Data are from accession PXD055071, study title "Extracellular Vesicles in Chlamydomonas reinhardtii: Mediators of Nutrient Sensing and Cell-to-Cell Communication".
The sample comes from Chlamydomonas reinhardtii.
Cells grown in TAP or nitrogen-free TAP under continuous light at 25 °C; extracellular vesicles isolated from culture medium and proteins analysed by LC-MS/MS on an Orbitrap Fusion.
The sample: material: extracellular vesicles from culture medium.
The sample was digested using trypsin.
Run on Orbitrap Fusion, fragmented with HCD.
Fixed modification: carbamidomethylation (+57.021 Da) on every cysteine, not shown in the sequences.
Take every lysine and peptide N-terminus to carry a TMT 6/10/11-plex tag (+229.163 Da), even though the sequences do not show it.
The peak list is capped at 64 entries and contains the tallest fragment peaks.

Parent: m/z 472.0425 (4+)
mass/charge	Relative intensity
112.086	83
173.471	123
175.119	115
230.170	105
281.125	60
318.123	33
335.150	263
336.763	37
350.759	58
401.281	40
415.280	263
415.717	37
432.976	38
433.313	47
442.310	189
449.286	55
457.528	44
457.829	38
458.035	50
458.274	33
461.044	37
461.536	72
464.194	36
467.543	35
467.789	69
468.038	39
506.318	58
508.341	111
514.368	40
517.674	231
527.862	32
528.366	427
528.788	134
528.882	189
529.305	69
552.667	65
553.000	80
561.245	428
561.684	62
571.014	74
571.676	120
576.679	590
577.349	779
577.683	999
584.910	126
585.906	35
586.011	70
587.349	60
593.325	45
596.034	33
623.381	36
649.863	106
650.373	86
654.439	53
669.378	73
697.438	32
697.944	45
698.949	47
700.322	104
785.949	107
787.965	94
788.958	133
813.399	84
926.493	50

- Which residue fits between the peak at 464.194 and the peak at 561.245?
  Here the gap is 97.051, a match for proline (P) with its residue mass of 97.053.

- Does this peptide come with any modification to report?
  No, none.

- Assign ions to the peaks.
  R-NH3 immonium (112.086), y1+ (175.119), intact tag (230.170), y4++ (281.125), y2-NH3+ (318.123), y2+ (335.150), b2++ (350.759), b3++ (415.280), y6++ (415.717), b7+++ (442.310), y3+ (464.194), precursor-H2O++++ (467.543), precursor-NH3++++ (467.789), precursor-NH3++++ iso1 (468.038), b9+++ (517.674), b5++ (528.366), y4+ (561.245), b10+++ (571.014), b6++ (584.910), y9++ (593.325), y10++ (649.863), b7-NH3++ (654.439), y5-NH3+ (700.322), y6-NH3+ (813.399), y7-NH3+ (926.493)

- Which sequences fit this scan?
  KLELLIRPECR
How sure: 0.99
Alternative assignments: none found